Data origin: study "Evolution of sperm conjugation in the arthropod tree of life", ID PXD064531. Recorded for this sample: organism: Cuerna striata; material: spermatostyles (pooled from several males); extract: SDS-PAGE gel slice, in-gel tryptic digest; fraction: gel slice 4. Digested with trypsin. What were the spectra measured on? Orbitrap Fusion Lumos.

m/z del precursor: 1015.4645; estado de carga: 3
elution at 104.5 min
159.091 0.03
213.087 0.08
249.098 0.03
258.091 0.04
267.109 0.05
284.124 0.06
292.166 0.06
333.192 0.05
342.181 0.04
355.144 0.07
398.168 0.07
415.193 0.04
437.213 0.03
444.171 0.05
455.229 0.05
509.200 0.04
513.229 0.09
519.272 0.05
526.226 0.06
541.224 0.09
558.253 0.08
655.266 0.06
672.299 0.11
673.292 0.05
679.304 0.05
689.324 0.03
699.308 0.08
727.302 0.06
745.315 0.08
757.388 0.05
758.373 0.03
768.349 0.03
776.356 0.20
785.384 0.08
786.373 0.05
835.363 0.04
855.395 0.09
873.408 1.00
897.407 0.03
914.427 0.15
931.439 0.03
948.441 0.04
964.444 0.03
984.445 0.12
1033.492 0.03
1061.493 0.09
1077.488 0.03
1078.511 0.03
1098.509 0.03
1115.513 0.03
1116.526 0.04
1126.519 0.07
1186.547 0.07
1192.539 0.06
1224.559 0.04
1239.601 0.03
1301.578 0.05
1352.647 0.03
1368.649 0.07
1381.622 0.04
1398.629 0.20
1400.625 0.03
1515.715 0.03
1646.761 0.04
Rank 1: YKYPPFSENIEFMPDANQPPC[+57.0215]WWK (0.99)
Mods: carbamidomethylation on C21; Chemical formula: C144H194N32O38S2; Mass error: +1.4 ppm; Intensity explained: 66%; Backbone bonds with an ion: 15 of 23; Precursor neutral mass: 3043.372 Da; Stretches of unproven order: Y1-K2, P4-N9, N17-Q18, W23-K24
Peak identities: 873.408 [y6], 776.356 [y5], 1398.629 [y11], 984.445 [y7-NH3], 672.299 [int(PPFSEN)], 541.224 [int(PPC[+57.0215]W)], 213.087 [int(PD)], 558.253 [y8^2+], 1368.649 [b11], 398.168 [int(PDAN)], 355.144 [int(PPC[+57.0215])], 1186.547 [y9], 1126.519 [b9], 727.302 [int(PPC[+57.0215]WW)], 284.124 [int(PDA)], 292.166 [b2], 526.226 [int(PDANQ)], 333.192 [y2], 455.229 [b3], 519.272 [y3], 679.304 [y4], 444.171 [int(PC[+57.0215]W)], 1301.578 [y10], 1646.761 [b13], 342.181 [int(PPF)], 258.091 [int(PC[+57.0215])], 1116.526 [y8 isotope], 1115.513 [y8], 1239.601 [b10], 437.213 [int(NQPP)], 1077.488 [b18-H2O^2+], 1515.715 [b12], 159.091 [imm(W)]